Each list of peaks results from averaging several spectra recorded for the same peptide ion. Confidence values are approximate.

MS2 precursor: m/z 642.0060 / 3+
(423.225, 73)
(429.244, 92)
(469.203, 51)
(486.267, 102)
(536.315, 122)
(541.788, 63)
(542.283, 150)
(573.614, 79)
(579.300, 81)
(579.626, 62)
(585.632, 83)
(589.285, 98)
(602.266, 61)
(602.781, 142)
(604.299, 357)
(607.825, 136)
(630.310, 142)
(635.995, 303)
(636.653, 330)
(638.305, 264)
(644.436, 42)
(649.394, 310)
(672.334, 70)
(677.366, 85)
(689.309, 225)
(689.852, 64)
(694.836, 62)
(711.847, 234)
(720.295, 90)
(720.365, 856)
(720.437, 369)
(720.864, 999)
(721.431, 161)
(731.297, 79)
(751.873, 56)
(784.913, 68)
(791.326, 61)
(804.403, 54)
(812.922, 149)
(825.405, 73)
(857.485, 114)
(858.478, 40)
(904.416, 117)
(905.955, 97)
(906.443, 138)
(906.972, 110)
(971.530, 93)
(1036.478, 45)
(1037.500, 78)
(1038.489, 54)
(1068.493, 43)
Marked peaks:
720.864 → y12++ 13C
720.365 → y12++
720.437 → y6+
604.299 → y16+++
649.394 → y5+
635.995 → precursor-H2O+++
638.305 → b12++
711.847 → y12-NH3++
721.431 → y6+ 13C
542.283 → y14+++
812.922 → y14++
602.781 → b11++
906.443 → y16++ 13C
536.315 → y4+
857.485 → y7+
486.267 → y8++
905.955 → y16++
971.530 → y8+
429.244 → y7++
720.295 → int(PENQNH)
825.405 → b8+
423.225 → y3+
541.788 → y9-NH3++
694.836 → b13++
804.403 → y14-NH3++
469.203 → int(PENQ)
858.478 → y7+ 13C
Proposed sequence: LGEGKPENQNHAIIFTR
Certainty: very high, 99%
Next best: none
PTMs: none
Bond coverage: 10 of 16
Residues whose order the peaks leave open: G2-E3, G4-K5, P6-N8, F15-R17

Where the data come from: Derived from Zea mays. Fragmentation was carried out by CID.